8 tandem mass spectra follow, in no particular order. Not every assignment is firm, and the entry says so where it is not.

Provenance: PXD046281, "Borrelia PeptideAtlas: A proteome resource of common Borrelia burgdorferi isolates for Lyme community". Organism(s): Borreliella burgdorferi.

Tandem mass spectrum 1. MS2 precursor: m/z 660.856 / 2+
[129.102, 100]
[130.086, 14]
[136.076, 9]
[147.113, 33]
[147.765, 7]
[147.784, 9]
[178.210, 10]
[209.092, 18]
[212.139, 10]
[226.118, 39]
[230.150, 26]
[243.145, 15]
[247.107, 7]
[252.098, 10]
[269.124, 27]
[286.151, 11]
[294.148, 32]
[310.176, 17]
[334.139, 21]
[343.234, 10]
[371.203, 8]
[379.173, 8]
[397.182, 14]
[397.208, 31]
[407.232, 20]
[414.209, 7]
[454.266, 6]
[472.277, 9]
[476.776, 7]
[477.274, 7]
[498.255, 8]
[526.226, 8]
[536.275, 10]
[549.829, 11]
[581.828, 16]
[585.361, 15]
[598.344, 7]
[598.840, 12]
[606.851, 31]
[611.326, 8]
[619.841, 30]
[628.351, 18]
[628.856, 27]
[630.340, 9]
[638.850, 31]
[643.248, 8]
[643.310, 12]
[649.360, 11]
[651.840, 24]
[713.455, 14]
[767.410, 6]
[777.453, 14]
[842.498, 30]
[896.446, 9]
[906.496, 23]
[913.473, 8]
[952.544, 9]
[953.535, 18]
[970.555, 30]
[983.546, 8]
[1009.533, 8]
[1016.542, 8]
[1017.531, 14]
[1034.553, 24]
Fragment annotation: nothing assigned
Peptide: unidentified

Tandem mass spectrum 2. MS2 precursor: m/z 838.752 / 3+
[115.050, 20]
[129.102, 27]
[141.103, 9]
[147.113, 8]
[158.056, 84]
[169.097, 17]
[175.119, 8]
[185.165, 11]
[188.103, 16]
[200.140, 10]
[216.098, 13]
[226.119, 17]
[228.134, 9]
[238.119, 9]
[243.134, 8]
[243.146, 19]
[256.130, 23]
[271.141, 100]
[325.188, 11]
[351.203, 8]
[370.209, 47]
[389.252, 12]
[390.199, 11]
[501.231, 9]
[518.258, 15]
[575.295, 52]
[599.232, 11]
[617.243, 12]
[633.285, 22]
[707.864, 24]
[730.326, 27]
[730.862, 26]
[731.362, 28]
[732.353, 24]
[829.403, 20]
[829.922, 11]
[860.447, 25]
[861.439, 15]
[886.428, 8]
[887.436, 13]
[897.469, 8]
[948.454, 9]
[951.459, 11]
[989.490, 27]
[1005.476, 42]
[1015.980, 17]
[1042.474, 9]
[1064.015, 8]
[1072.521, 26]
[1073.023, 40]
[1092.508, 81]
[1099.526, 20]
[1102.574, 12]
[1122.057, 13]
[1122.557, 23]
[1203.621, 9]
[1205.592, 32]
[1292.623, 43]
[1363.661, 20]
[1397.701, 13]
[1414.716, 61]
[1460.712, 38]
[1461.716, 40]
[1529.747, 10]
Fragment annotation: nothing assigned
Peptide: unknown

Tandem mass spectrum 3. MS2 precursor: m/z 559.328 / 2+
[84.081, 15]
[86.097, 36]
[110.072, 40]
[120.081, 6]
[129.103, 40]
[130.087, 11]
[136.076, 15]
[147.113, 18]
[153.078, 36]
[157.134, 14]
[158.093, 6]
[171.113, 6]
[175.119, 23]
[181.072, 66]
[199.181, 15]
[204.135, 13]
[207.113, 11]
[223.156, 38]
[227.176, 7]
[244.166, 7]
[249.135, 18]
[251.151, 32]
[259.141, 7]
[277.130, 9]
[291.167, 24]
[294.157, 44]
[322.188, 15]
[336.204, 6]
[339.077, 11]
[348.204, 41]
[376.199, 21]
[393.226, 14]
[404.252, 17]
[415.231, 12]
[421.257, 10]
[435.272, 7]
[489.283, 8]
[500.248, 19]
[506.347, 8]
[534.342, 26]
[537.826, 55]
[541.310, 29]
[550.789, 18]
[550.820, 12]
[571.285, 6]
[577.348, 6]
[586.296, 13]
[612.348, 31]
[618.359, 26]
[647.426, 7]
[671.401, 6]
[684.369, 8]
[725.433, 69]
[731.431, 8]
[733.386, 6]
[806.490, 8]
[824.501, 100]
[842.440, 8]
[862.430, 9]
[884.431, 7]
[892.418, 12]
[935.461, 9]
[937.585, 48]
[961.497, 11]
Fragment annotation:
84.081 → imm. K-NH3
86.097 → imm. L/I
110.072 → imm. H
129.103 → y1-H2O
130.087 → y1-NH3
147.113 → y1
204.135 → y2
291.167 → y3
322.188 → int. LAH
348.204 → b6-H2O^2
404.252 → y4
421.257 → int. VLAH
435.272 → int. LAHL
541.310 → y5
612.348 → y6
725.433 → y7
806.490 → y8-H2O
824.501 → y8
937.585 → y9
Peptide: (+42.01)-HIVLAHLSGK with an M+1 precursor
Est. probability: 90%

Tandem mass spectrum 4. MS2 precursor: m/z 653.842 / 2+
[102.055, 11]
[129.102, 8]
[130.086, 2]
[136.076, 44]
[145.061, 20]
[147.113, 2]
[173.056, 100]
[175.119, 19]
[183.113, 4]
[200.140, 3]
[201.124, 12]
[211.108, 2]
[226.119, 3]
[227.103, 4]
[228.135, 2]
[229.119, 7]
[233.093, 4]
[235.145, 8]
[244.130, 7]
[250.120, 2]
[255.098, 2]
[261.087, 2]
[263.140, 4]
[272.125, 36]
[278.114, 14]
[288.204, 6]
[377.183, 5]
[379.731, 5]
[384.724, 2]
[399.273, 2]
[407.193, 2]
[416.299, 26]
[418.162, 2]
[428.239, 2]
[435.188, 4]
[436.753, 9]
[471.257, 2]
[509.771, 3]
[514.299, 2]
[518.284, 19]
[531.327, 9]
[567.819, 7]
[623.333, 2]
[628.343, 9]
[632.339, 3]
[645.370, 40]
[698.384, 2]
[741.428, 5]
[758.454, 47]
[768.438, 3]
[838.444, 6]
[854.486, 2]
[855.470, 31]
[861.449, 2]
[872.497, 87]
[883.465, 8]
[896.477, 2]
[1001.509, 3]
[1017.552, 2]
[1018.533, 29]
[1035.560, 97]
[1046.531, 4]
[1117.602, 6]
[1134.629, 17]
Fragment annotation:
102.055 → imm. E
136.076 → imm. Y
175.119 → y1
200.140 → int. NL-CO
228.135 → int. NL
235.145 → int. VY-CO
244.130 → int. DK
250.120 → int. YN-CO
263.140 → int. VY
278.114 → int. YN
288.204 → y2
377.183 → int. VYN
379.731 → y6^2
399.273 → y3-NH3
416.299 → y3
428.239 → y7-NH3^2
436.753 → y7^2
471.257 → int. LNDK
509.771 → y8-NH3^2
514.299 → y4-NH3
518.284 → y8^2
531.327 → y4
567.819 → y9^2
628.343 → y5-NH3
645.370 → y5
741.428 → y6-NH3
758.454 → y6
854.486 → y7-H2O
855.470 → y7-NH3
872.497 → y7
1017.552 → y8-H2O
1018.533 → y8-NH3
1035.560 → y8
1117.602 → y9-NH3
1134.629 → y9
Peptide: (+42.01)-EVYNLNDKIR with an M+1 precursor
Est. probability: 90%

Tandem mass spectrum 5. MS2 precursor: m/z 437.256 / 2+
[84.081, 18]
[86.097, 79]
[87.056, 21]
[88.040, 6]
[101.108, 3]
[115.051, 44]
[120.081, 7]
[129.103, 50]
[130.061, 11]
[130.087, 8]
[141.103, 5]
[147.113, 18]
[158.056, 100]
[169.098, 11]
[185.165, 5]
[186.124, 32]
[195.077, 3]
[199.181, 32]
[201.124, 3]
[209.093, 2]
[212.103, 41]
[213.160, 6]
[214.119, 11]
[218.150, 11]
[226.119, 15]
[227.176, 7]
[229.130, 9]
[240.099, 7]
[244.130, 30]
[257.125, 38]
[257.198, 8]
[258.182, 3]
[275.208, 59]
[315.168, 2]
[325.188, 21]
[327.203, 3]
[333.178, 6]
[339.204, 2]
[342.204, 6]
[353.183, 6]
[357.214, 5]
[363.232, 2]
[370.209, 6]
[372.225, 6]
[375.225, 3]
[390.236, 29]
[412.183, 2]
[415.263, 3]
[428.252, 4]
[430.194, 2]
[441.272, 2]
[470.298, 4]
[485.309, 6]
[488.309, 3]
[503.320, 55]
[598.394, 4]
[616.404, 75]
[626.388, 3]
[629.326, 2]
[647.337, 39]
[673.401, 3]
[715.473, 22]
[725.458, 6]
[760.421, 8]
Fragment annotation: nothing assigned
Peptide: no reliable match

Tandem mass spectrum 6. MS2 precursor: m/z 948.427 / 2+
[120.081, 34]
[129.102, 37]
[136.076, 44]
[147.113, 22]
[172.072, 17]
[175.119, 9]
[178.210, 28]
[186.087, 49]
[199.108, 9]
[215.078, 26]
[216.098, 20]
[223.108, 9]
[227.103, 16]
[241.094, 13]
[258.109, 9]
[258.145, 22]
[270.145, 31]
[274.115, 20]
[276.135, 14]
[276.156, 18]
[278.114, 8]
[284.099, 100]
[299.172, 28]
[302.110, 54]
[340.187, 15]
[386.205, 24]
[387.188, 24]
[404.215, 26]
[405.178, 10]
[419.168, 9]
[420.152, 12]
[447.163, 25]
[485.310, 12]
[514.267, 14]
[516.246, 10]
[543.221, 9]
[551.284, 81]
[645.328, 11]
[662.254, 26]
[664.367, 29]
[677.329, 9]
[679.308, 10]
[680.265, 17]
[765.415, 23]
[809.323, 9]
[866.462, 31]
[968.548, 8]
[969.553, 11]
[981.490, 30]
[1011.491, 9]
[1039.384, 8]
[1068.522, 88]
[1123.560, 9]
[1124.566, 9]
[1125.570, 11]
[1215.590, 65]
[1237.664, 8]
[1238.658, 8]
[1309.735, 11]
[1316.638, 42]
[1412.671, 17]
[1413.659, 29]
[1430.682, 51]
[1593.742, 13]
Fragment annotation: nothing assigned
Peptide: unidentified

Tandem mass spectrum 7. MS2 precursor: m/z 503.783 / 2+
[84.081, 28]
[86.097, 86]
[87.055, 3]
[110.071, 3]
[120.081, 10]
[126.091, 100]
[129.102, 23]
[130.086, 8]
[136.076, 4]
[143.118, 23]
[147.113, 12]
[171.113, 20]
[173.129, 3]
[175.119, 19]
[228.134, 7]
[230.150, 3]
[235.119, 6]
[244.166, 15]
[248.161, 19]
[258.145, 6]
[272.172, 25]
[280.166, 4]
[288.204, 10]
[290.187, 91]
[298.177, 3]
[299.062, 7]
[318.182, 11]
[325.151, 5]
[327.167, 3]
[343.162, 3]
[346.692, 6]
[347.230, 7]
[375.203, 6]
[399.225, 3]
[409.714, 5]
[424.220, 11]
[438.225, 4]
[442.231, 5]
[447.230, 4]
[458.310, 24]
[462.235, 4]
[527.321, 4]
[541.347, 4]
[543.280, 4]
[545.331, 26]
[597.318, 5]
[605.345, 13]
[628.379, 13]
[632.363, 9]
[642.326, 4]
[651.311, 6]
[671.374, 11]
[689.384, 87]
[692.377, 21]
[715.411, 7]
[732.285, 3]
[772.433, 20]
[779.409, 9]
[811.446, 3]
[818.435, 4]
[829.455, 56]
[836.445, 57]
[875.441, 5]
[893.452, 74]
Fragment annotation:
84.081 → imm. K-NH3
120.081 → imm. F
129.102 → y1-H2O
130.086 → y1-NH3
143.118 → a1
147.113 → y1
171.113 → b1
230.150 → y2-H2O
248.161 → y2
280.166 → int. PTV-H2O
290.187 → a2
298.177 → int. PTV
318.182 → b2
343.162 → int. GSPT
347.230 → y3
375.203 → b3
399.225 → int. PTVT
462.235 → b4
527.321 → y5-H2O
545.331 → y5
632.363 → y6
642.326 → b6-H2O
671.374 → y7-H2O
689.384 → y7
818.435 → y8-H2O
836.445 → y8
Peptide: (+42.01)-KFGSPTVTK
Est. probability: 99%

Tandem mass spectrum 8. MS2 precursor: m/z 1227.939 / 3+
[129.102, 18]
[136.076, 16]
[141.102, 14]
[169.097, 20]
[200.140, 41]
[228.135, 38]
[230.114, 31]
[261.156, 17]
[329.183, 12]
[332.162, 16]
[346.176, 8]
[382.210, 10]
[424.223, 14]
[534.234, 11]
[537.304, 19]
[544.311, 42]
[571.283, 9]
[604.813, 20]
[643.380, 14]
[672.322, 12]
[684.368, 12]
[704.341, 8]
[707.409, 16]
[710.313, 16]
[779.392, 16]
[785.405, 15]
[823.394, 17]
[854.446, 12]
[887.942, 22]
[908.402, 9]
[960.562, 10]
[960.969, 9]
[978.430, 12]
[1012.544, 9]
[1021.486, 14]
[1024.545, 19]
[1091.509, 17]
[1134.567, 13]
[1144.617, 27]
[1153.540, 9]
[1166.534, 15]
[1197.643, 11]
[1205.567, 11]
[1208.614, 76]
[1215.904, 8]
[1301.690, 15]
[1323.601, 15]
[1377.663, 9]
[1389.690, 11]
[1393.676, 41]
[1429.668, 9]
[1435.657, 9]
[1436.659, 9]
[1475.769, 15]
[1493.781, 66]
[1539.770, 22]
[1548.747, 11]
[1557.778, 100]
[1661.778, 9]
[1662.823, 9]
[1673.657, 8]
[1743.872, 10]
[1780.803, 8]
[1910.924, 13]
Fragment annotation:
129.102 → y1-H2O
136.076 → imm. Y
141.102 → int. PA-CO
169.097 → int. PA
200.140 → a2
228.135 → b2
230.114 → int. TQ
261.156 → y2
329.183 → b3
332.162 → int. PAY
382.210 → int. PGNL
424.223 → y3
534.234 → int. PAYW(+15.99)
537.304 → y4
571.283 → b5
684.368 → b6
704.341 → int. PAYW(+15.99)GL
707.409 → y6
779.392 → y13^2
854.446 → y7
887.942 → b16^2
960.562 → y9-CH4SO
960.969 → b17-NH3^2
1012.544 → b9
1024.545 → y9
1389.690 → y11
1393.676 → b12
1493.781 → y13-CH4SO
1557.778 → y13
1661.778 → b15
1743.872 → y15
Peptide: NITQNLTNLEHDPGNLYSVPAYW(+15.99)GLM(+15.99)GILYNK with an M+1 precursor
Est. probability: 98%